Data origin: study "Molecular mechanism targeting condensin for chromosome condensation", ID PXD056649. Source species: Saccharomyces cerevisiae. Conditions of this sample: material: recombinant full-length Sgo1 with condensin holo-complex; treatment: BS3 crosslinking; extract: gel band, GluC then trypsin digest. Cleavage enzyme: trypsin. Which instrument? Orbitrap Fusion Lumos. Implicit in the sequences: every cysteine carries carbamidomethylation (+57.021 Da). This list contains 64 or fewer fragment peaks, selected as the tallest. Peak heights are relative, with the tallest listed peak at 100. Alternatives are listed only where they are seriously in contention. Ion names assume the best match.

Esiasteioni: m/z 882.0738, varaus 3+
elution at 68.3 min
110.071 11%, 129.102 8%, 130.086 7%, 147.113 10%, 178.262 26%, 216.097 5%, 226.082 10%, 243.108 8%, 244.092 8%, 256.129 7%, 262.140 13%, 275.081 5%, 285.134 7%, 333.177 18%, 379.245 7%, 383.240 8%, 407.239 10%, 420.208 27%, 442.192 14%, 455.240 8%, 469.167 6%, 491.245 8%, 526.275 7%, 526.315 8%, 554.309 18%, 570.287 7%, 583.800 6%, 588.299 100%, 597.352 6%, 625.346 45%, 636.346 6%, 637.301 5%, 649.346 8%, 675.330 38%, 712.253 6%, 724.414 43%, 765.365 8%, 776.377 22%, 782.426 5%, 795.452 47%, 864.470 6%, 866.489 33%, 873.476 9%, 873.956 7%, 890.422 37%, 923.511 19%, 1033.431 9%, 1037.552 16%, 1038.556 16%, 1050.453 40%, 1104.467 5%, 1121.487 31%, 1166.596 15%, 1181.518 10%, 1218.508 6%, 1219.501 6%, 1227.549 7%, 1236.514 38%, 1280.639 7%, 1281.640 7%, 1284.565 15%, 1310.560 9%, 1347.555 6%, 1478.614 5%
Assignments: y1 +K at 147.113 | y2 +D at 262.140 | y3 +A at 333.177 | y4 +S at 420.208 | y5 +A at 491.245 | y6 +P at 588.299 | y7 +S at 675.330 | y8 +T at 776.377 | y9 +N at 890.422 | y10 +C at 1050.453 | y11 +A at 1121.487 | y12 +D at 1236.514 | y14 +NQ at 1478.614 | b4 at 407.239 | b5 +F at 554.309 | b6 +A at 625.346 | b7 +V at 724.414 | b8 +A at 795.452 | b9 +A at 866.489 | b10 +G at 923.511 | b11 +N at 1037.552 | b12 +E at 1166.596 | b12^2 at 583.800 | b13 +N at 1280.639 | y1-17 at 130.086 | y6-18 at 570.287 | y10-17 at 1033.431 | y11-17 at 1104.467 | y12-18 at 1218.508 | y13-17 at 1347.555 | a2 at 129.102 | a4 at 379.245 | a5 at 526.315 | a6 at 597.352 | int NT at 216.097 | int NE-18 at 226.082 | int NQ at 243.108 | int NE at 244.092 | int SPA at 256.129 | int CN at 275.081 | int HF at 285.134 | int PASAD at 442.192 | int GIHF at 455.240 | imm. H at 110.071 | b11 iso1 at 1038.556 | y12-18 iso1 at 1219.501 | b13 iso1 at 1281.640
Proposed peptides:
* VGIHFAVAAGNENQDACNTSPASADK: 0.99
Modified residues: only the fixed ones; Chemical formula: C109H170N34O41S; Calculated monoisotopic mass: 2643.1983 Da; Precursor error: +0.5 ppm; Matched intensity: 85%; Bond coverage: 22 of 25; Observed mass: 2643.200 Da; Peptide ends: one end was not made by the enzyme; Order not shown by the fragments: V1-H4